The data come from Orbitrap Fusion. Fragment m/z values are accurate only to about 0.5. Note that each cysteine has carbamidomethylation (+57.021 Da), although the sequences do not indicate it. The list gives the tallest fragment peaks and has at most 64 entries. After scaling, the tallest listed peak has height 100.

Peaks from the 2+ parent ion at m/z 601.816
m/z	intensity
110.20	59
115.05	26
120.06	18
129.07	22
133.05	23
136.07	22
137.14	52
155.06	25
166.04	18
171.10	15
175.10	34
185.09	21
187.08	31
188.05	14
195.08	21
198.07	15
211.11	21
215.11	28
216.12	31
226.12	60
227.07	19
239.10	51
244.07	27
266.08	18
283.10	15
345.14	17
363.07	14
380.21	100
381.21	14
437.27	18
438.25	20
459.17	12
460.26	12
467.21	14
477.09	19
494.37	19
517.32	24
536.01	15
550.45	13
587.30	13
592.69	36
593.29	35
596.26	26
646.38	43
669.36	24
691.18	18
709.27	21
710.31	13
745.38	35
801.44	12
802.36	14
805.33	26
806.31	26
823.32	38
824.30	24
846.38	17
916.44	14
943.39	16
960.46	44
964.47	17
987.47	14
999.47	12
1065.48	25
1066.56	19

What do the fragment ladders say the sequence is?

The precursor has m/z 601.816 and charge 2+, which gives a neutral mass of 1201.617 Da.

y-ion series, C-terminus onward, starting at 19.018 (water plus a proton):
y ion 155.06: +136.04 = residues not identified by this step
y ion 283.10: +128.04 = K/Q
y ion 380.21: +97.11 = P
y ion 494.37: +114.16 = N
y ion 964.47: +470.10 = residues not identified by this step
y ion 1065.48: +101.01 = T
Subtracting the last y ion from MH+: 137.14 = H

b ladder from the N-terminus, baseline proton = 1.007:
b2 239.10: +238.09 = a gap that may be H + T (this step gives no order)
b4 467.21: +228.11 = a gap that may be D + L/I, or E + V, or M + P, or N + N (this step gives no order)
b5 596.26: +129.05 = E
b6 709.27: +113.01 = L/I
b7 823.32: +114.05 = N
Last b -> MH+ - H2O (whole peptide): 361.29 = residues not identified by this step

These steps get as far as HT[gap 228.11]ELNP(K/Q)[gap 136.04], leaving the gaps open. Each L may be isoleucine.

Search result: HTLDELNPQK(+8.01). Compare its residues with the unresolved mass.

228.11 Da is LD, whose residues add up to 228.111.
136.04 Da is K(+8.01), whose residues add up to 136.109.
Total: 1201.618 Da calculated, 1201.617 Da from the precursor.

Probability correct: 99%
Peak identities:
y1-H2O: 137.14
y1: 155.06
a2: 211.11
b2: 239.10
y2-NH3: 266.08
y2: 283.10
y3: 380.21
y3 isotope: 381.21
b4: 467.21
y4: 494.37
parent-H2O++: 592.69
b5: 596.26
b6: 709.27
b7-H2O: 805.33
b7-NH3: 806.31
b7: 823.32
b7 isotope: 824.30
y8: 964.47
y9: 1065.48
y9 isotope: 1066.56